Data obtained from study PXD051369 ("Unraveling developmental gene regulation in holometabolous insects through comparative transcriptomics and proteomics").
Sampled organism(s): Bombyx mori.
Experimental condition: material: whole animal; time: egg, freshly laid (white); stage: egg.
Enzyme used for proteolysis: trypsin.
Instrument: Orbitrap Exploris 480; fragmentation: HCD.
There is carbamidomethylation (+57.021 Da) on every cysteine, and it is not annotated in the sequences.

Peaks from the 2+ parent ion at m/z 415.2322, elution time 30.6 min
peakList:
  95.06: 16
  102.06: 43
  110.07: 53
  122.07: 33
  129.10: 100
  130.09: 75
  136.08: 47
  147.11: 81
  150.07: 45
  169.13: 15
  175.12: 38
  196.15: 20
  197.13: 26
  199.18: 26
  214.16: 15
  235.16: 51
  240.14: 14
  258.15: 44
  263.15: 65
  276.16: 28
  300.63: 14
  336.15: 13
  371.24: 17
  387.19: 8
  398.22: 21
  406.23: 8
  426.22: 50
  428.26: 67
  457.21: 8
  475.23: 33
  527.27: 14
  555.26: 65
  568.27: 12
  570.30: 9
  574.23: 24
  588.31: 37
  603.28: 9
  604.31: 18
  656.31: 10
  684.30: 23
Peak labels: 102.06 imm. E; 175.12 y1; 214.16 a2; 457.21 y4-H2O; 475.23 y4; 570.30 y5-H2O; 588.31 y5
Proposed peptides: {"QLIGNER": 0.90}
PTMs: none
Calculated mass: 828.4454 Da
Mass error: +5.4 ppm
Share of listed intensity explained: 14%
From protein: Mitochondrial cytochrome c oxidase subunit VIc/VIIs domain-containing protein (A0A8R1WK62)
Position in protein: 43-49
Taxon: Bombyx mori